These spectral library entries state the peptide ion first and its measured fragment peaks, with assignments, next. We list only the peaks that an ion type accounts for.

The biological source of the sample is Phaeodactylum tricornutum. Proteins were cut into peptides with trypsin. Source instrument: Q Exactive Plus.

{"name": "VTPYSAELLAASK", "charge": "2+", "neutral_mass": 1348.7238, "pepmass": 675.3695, "x": [102.06, 129.10, 130.09, 136.08, 147.11, 159.08, 173.09, 173.13, 199.18, 201.09, 201.12, 227.17, 233.13, 234.15, 261.12, 305.18, 348.15, 376.22, 489.30, 566.30, 575.31, 602.39, 661.32, 731.43, 802.46, 871.49, 889.49, 1052.56, 1149.61], "intensity": [112, 385, 90, 427, 181, 61, 74, 451, 185, 62, 295, 72, 1000, 149, 361, 155, 160, 221, 130, 141, 335, 105, 111, 127, 191, 64, 764, 312, 219], "annotation": ["imm(E)", "y1-H2O", "y1-NH3", "imm(Y)", "y1", "internal-SA", "internal-AE-CO", "a2", "internal-LL-CO", "internal-AE", "b2", "internal-LL", "internal-PY-CO", "y2", "internal-PY", "y3", "internal-PYS", "y4", "y5", "y11-H2O(2+)", "y11(2+)", "y6", "internal-PYSAEL", "y7", "y8", "y9-H2O", "y9", "y10", "y11"]}
How sure: high, 99%

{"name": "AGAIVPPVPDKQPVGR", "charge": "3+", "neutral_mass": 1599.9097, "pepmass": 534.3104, "x": [129.07, 175.12, 200.10, 242.15, 254.15, 285.19, 294.18, 313.19, 428.26, 448.75, 506.26, 546.81, 595.34, 684.41, 896.49, 995.56, 1092.61], "intensity": [152, 170, 269, 63, 58, 202, 182, 128, 140, 223, 41, 98, 1000, 168, 447, 56, 213], "annotation": ["b2", "y1", "b3", "internal-GAI", "internal-PVG", "a4", "internal-VPP", "b4", "y4", "y8(2+)", "internal-PPVPD", "y10(2+)", "y11(2+)", "y6", "y8", "y9", "y10"]}
How sure: high, 99%

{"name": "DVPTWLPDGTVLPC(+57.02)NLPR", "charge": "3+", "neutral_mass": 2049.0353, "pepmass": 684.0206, "x": [159.09, 171.11, 173.13, 175.12, 181.10, 185.16, 187.11, 199.11, 201.12, 213.16, 215.10, 255.15, 258.09, 270.11, 272.17, 367.17, 371.16, 372.13, 378.69, 385.19, 435.23, 470.22, 485.22, 498.27, 499.30, 583.31, 659.33, 712.36, 739.36, 756.38, 869.46, 968.53, 1338.69], "intensity": [130, 31, 161, 85, 31, 33, 252, 57, 78, 39, 48, 33, 33, 33, 102, 80, 28, 57, 262, 114, 34, 33, 47, 98, 77, 31, 131, 32, 39, 1000, 190, 53, 88], "annotation": ["imm(W)", "internal-PT-CO", "internal-TV-CO", "y1", "internal-PT-H2O", "internal-VL-CO", "a2", "internal-PT", "internal-TV", "internal-VL", "b2", "y2-NH3", "internal-PC(+57.02)", "internal-PDG", "y2", "internal-PTW-H2O", "internal-PDGT", "internal-PC(+57.02)N", "y6(2+)", "internal-PTW", "y7(2+)", "internal-PDGTV", "internal-LPC(+57.02)N", "internal-PTWL", "y4", "internal-PDGTVL", "y5", "b6", "y6-NH3", "y6", "y7", "y8", "y12"]}
How sure: high, 99%